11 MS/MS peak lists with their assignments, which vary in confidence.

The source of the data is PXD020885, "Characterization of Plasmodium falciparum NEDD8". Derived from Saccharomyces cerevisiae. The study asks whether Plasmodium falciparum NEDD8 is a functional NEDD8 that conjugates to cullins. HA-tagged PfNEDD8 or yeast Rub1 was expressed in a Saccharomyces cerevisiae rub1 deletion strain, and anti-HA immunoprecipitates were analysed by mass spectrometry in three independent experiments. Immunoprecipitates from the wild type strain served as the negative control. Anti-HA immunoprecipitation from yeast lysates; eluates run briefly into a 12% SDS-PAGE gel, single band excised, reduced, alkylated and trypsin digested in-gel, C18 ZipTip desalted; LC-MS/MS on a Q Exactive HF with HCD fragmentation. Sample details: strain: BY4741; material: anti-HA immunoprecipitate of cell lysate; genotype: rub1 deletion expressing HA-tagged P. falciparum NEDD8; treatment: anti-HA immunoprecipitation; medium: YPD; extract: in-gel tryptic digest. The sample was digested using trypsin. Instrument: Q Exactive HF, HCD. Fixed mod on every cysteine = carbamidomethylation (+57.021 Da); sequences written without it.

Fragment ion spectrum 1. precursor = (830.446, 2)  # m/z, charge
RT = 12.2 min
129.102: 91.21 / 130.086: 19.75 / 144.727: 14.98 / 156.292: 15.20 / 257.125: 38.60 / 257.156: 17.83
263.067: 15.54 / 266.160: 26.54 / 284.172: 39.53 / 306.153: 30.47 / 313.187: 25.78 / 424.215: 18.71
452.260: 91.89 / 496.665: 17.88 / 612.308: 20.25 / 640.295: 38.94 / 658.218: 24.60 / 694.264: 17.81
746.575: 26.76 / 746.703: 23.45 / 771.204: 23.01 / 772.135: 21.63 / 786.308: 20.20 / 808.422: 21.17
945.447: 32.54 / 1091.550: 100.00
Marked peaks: 284.172 y2 +HK, 452.260 y4 +PA, 1091.550 y11, 313.187 b3 +IAQ, 129.102 y1-H2O, 130.086 y1-NH3, 266.160 y2-H2O, 424.215 b5-NH3, 257.125 int(AQG)
Sequence: IAQGAKPGEGGELPAHK - highly likely, 90%
PTMs: none; Formula: C72H118N22O23; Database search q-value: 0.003

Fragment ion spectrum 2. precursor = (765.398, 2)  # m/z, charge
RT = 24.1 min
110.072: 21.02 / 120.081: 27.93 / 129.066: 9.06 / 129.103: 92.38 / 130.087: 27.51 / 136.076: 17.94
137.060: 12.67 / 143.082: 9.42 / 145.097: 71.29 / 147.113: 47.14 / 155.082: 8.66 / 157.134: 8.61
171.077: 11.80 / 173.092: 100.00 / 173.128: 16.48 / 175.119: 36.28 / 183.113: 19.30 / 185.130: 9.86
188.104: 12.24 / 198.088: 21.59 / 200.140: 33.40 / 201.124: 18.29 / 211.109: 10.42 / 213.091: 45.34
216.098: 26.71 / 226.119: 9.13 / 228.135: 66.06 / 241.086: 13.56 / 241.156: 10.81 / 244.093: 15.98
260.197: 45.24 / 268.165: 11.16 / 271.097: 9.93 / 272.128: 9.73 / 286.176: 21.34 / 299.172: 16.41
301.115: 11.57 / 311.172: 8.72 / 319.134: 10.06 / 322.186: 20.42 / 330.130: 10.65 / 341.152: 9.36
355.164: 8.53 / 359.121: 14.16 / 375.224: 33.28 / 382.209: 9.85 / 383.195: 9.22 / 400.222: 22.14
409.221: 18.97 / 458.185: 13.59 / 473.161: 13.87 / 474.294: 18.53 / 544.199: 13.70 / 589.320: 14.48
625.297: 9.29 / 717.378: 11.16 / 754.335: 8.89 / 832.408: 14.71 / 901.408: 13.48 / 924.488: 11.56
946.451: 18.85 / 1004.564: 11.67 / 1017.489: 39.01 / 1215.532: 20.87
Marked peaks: 147.113 y1 +K, 260.197 y2 +L, 375.224 y3 +D, 474.294 y4 +V, 589.320 y5 +D, 717.378 y6 +Q, 832.408 y7 +D, 946.451 y8 +N, 1017.489 y9 +A, 173.092 b2 +TA, 286.176 b3 +L, 400.222 b4 +N, 129.103 y1-H2O, 130.087 y1-NH3, 155.082 b2-H2O, 268.165 b3-H2O, 382.209 b4-H2O, 383.195 b4-NH3, 145.097 a2, 299.172 int(ALN), 301.115 int(AND), 330.130 int(DVD), 359.121 int(DQD), 473.161 int(NDQD)
Sequence: TALNIANDQDVDLK - almost certain, 99%
PTMs: none; Formula: C64H108N18O25; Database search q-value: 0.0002

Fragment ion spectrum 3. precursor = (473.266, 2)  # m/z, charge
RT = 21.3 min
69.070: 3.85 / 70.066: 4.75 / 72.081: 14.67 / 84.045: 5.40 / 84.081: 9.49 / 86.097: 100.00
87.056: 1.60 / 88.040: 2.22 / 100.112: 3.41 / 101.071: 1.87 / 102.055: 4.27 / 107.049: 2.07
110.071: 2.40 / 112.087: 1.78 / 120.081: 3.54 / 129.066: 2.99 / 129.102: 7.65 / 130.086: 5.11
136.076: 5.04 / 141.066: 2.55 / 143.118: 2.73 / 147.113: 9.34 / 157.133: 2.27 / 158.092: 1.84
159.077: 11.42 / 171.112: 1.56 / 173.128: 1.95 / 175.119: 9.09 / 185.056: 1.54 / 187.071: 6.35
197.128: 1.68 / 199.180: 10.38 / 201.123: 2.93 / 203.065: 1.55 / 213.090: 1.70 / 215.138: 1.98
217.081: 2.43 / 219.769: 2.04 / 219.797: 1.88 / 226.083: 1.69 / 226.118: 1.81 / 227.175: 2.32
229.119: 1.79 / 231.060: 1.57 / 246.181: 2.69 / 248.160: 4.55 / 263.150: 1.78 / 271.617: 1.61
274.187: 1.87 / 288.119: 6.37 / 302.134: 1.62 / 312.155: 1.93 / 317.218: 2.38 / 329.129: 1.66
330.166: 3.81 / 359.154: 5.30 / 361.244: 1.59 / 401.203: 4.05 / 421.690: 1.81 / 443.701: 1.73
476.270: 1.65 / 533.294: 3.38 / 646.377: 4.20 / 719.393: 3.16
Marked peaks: 147.113 y1 +K, 246.181 y2 +V, 317.218 y3 +A, 533.294 y5 +TD, 646.377 y6 +L, 187.071 b2 +DA, 129.102 y1-H2O, 130.086 y1-NH3, 88.040 a1, 159.077 a2, 143.118 int(AV-CO), 171.112 int(AV), 197.128 int(LT-H2O), 199.180 int(IL-CO), 215.138 int(LT), 217.081 int(TD), 227.175 int(IL), 288.119 int(TDA), 312.155 int(LTD-H2O), 330.166 int(LTD), 401.203 int(LTDA), 72.081 immonium V, 84.081 immonium K-NH3, 86.097 immonium L/I
Sequence: DAILTDAVK - more likely than not, 75% or EGLIDTAVK - less likely, 25%

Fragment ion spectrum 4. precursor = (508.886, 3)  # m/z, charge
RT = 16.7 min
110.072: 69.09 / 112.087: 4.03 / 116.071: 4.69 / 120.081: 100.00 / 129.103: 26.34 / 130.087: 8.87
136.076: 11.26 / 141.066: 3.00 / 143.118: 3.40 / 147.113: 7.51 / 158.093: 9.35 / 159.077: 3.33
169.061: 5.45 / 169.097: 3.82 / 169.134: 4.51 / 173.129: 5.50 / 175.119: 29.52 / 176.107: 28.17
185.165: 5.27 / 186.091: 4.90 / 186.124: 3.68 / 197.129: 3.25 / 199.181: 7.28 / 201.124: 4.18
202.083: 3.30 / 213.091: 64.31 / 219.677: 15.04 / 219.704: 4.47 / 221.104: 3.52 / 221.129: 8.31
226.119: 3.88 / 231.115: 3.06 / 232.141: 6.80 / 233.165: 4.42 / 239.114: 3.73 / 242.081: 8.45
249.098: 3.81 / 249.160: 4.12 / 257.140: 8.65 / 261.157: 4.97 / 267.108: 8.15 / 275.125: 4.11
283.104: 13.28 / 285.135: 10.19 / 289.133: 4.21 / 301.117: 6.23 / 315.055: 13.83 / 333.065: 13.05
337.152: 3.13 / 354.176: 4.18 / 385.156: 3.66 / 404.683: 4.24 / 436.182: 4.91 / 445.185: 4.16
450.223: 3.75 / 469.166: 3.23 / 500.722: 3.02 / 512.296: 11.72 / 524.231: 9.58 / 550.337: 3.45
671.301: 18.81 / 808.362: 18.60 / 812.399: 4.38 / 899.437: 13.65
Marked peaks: 175.119 y1 +R, 524.231 y4 +SMM, 671.301 y5 +F, 808.362 y6 +H, 404.683 y6 2+, 158.093 y1-NH3, 289.133 y2-NH3, 231.115 b2-H2O, 221.129 a2, 469.166 int(SDEH), 110.072 immonium H, 112.087 immonium R-NH3, 120.081 immonium F
Sequence: FTSDEHHFSMMR - highly likely, 90%
PTMs: none; Formula: C65H93N19O20S2; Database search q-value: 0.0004

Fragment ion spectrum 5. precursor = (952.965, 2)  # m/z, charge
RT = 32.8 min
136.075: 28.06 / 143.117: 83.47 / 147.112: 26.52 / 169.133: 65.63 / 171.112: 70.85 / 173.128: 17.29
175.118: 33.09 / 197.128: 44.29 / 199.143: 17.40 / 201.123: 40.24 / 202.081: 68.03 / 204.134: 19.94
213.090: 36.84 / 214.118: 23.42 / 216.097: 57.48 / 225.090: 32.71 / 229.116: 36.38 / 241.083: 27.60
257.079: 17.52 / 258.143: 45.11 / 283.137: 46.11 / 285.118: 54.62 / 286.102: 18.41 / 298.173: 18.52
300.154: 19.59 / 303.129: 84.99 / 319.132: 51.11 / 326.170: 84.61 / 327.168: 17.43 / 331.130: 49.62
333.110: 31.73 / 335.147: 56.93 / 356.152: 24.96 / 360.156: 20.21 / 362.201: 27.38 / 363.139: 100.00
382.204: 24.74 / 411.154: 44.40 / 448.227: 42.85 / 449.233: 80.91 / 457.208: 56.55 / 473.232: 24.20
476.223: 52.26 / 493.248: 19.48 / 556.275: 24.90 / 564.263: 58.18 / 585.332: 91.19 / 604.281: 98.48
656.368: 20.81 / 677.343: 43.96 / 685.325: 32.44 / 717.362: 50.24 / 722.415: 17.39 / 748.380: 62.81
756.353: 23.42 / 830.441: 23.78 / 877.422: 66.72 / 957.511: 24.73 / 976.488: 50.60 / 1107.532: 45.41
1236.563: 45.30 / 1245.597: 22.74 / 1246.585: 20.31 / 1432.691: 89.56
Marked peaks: 147.112 y1 +K, 362.201 y3 +SQ, 449.233 y4 +S, 564.263 y5 +D, 677.343 y6 +L, 748.380 y7 +A, 877.422 y8 +E, 976.488 y9 +V, 1107.532 y10 +M, 1236.563 y11 +E, 1432.691 y13 +PV, 171.112 b2 +AV, 258.143 b3 +S, 473.232 b5 +NT, 143.117 a2, 285.118 int(SNT-H2O), 298.173 int(TPV), 300.154 int(VEA), 303.129 int(SNT), 326.170 int(PVE), 360.156 int(VEM), 457.208 int(PVEM), 556.275 int(PVEMV)
Sequence: AVSNTPVEMVEALDSSQK - almost certain, 99%
PTMs: none; Formula: C79H133N21O31S; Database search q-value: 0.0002

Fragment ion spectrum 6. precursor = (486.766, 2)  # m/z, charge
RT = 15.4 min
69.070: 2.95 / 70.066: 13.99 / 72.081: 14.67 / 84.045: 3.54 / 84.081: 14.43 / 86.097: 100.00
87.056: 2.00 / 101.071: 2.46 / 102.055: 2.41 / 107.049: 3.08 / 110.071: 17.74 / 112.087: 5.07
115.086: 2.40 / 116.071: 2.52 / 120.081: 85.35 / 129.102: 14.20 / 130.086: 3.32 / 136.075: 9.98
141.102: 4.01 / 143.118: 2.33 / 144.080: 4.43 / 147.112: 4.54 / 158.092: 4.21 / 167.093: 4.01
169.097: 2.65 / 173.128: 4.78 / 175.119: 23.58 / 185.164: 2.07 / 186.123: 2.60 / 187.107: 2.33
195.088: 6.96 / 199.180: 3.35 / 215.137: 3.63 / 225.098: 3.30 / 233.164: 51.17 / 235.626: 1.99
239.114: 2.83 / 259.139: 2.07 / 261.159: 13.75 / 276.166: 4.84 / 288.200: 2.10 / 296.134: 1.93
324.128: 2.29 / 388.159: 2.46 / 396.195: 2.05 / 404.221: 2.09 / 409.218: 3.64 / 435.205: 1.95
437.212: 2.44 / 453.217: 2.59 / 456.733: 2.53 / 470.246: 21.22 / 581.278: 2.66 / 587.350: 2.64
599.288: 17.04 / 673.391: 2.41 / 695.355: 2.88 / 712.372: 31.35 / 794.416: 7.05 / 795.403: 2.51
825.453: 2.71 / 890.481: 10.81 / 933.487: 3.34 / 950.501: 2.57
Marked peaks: 175.119 y1 +R, 276.166 y2 +T, 470.246 y4 +GH, 235.626 y4 2+, 599.288 y5 +E, 712.372 y6 +L, 825.453 y7 +I, 261.159 b2 +FI, 158.092 y1-NH3, 259.139 y2-NH3, 396.195 y3-NH3, 453.217 y4-NH3, 581.278 y5-H2O, 404.221 y7-H2O 2+, 233.164 a2, 167.093 int(GH-CO), 195.088 int(GH), 239.114 int(HT), 296.134 int(GHT), 324.128 int(EGH), 437.212 int(LEGH), 84.045 immonium E-H2O, 86.097 immonium L/I, 102.055 immonium E, 110.071 immonium H, 112.087 immonium R-NH3, 120.081 immonium F
Sequence: FILEGHTR - almost certain, 99%
PTMs: none; Formula: C44H69N13O12; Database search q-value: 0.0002

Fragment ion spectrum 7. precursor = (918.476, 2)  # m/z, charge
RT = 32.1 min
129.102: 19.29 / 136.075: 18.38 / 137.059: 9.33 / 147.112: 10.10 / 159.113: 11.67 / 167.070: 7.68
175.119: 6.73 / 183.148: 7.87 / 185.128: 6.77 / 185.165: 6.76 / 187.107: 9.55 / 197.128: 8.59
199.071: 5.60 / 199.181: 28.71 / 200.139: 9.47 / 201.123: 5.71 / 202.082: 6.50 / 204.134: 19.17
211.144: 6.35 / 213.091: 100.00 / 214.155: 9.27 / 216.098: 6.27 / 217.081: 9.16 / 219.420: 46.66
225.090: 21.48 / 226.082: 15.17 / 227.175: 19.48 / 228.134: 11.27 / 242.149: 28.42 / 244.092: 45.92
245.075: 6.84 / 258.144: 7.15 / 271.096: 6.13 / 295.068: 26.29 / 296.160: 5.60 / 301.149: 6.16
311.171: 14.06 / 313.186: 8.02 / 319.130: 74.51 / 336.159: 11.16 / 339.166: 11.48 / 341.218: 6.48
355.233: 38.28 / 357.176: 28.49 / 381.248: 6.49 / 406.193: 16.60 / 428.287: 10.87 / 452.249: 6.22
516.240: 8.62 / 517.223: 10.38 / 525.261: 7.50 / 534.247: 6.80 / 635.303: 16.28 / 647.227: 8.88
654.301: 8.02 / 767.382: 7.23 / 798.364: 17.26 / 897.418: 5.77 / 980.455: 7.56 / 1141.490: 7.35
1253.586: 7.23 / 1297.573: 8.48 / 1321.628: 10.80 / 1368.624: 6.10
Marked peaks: 147.112 y1 +K, 525.261 y4 +SYQ, 654.301 y5 +E, 767.382 y6 +I, 1253.586 y11, 244.092 b2 +EN, 357.176 b3 +I, 129.102 y1-H2O, 258.144 y2-NH3, 226.082 b2-H2O, 339.166 b3-H2O, 452.249 b4-H2O, 216.098 a2, 136.075 immonium Y
Sequence: ENILIGDSNIIESYQK - highly likely, 90%
PTMs: none; Formula: C80H130N20O29; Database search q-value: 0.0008

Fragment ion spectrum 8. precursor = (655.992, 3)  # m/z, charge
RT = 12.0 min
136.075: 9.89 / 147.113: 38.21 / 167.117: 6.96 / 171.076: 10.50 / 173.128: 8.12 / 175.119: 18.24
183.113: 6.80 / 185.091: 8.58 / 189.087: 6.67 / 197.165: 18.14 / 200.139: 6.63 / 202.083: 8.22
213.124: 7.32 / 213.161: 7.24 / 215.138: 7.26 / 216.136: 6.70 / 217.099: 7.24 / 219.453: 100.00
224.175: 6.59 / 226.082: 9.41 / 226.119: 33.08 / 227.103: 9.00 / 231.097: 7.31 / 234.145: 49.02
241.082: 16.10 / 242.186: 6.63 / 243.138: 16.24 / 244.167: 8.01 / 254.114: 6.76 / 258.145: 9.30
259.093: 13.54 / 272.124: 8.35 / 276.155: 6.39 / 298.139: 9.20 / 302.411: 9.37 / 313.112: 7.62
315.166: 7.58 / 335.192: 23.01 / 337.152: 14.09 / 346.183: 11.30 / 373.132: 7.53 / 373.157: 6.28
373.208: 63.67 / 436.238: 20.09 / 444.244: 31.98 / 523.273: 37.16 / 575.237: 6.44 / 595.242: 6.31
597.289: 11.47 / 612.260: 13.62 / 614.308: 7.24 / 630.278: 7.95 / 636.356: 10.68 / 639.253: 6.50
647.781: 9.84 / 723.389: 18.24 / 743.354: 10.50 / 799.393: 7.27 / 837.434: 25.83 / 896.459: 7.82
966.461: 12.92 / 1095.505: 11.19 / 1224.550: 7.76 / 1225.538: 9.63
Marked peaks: 147.113 y1 +K, 234.145 y2 +S, 335.192 y3 +T, 436.238 y4 +T, 523.273 y5 +S, 636.356 y6 +L, 723.389 y7 +S, 837.434 y8 +N, 966.461 y9 +E, 1095.505 y10 +E, 1224.550 y11 +E, 242.186 b2 +KL, 614.308 b5 +EEN, 216.136 y2-H2O, 224.175 b2-H2O, 597.289 b5-NH3, 315.166 int(NSL), 373.132 int(EEN)
Sequence: KLEENKEEENSLSTTSK - almost certain, 99%
PTMs: none; Formula: C80H136N22O35; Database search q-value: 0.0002

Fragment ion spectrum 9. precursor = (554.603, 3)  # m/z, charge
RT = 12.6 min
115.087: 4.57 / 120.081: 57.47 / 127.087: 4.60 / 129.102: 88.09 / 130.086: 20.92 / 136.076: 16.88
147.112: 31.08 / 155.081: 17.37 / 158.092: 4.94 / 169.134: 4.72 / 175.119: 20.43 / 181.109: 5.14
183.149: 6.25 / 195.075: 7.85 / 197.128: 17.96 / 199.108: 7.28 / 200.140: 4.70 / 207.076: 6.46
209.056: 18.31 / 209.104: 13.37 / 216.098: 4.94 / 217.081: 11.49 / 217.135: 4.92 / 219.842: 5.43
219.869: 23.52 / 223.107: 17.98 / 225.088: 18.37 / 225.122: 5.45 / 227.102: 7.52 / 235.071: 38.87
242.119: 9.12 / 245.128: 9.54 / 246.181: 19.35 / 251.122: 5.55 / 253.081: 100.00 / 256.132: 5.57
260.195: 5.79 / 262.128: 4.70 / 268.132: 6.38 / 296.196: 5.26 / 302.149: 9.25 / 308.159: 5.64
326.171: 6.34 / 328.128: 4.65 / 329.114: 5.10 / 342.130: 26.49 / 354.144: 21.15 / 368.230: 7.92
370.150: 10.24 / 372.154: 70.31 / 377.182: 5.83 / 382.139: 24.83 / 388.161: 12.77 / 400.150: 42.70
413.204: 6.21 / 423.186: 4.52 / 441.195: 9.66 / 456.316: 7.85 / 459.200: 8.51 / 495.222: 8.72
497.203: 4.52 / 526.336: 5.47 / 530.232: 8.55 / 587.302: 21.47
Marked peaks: 147.112 y1 +K, 246.181 y2 +V, 181.109 y3 2+ +D, 587.302 y5 +PE, 388.161 b3 +SYH, 459.200 b4 +A, 530.232 b5 +A, 129.102 y1-H2O, 130.086 y1-NH3, 370.150 b3-H2O, 223.107 a2, 136.076 immonium Y
Sequence: SYHAASQMAKPEDVK - almost certain, 99%
PTMs: none; Formula: C71H112N20O24S; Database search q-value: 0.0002

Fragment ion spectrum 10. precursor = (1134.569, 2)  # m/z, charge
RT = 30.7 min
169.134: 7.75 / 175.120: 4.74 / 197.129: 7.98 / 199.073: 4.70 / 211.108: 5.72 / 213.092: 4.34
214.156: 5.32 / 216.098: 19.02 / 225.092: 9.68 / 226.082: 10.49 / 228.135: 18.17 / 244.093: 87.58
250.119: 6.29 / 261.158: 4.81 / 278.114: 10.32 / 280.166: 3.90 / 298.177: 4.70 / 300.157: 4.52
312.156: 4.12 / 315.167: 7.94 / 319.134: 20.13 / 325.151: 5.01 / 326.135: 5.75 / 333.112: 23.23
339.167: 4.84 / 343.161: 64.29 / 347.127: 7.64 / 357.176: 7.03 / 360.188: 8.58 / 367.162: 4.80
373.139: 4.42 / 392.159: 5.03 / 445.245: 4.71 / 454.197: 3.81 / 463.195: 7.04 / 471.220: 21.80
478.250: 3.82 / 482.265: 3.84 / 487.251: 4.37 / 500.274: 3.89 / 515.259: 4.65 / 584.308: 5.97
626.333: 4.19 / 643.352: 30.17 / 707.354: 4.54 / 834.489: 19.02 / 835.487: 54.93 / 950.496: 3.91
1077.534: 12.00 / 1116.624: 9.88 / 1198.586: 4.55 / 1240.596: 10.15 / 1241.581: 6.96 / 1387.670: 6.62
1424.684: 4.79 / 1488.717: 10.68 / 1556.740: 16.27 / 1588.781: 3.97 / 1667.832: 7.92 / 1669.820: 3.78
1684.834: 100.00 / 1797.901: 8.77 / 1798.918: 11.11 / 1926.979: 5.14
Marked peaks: 261.158 y3 +GGK, 487.251 y5 +PE, 643.352 y6 +R, 1077.534 y10, 1240.596 y11 +Y, 1387.670 y12 +F, 1488.717 y13 +T, 1684.834 y15 +PV, 244.093 b2 +NE, 343.161 b3 +V, 471.220 b4 +Q, 584.308 b5 +I, 226.082 b2-H2O, 325.151 b3-H2O, 326.135 b3-NH3, 454.197 b4-NH3, 216.098 a2, 315.167 a3, 169.134 int(PV-CO), 197.129 int(PV), 228.135 int(VQ), 280.166 int(PVT-H2O), 298.177 int(PVT), 339.167 int(EVQ-H2O), 357.176 int(EVQ), 445.245 int(PVTF)
Sequence: NEVQIPVTFYGYVDRPEGGK - almost certain, 99%
PTMs: none; Formula: C103H154N26O32; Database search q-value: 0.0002

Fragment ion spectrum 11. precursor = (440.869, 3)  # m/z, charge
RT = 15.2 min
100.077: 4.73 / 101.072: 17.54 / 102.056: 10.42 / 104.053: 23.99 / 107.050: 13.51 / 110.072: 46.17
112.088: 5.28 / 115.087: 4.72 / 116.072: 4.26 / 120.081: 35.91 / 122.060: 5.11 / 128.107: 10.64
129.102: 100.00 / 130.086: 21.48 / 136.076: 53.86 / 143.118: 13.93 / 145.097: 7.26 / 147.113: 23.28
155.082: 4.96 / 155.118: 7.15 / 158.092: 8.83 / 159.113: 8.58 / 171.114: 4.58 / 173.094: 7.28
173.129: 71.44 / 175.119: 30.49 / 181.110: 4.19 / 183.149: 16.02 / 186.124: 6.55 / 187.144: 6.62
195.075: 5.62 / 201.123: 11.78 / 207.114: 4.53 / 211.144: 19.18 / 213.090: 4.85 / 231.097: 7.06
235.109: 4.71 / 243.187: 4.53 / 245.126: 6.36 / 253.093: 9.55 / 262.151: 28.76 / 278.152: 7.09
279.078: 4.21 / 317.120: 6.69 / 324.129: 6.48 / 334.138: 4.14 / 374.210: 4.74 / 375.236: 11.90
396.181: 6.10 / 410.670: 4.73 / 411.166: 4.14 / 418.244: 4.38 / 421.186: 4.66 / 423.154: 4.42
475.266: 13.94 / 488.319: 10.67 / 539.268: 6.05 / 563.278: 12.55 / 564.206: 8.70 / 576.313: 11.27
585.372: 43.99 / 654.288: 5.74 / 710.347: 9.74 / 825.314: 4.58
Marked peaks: 147.113 y1 +K, 278.152 y2 +M, 539.268 y4 +FN, 654.288 y5 +D, 396.181 y6 2+ +H, 201.123 b2 +TV, 129.102 y1-H2O, 130.086 y1-NH3, 173.129 a2, 324.129 int(AHD), 102.056 immonium E, 104.053 immonium M, 110.072 immonium H, 120.081 immonium F
Sequence: TVEEAHDFNMK - almost certain, 99%
PTMs: none; Formula: C56H85N15O20S; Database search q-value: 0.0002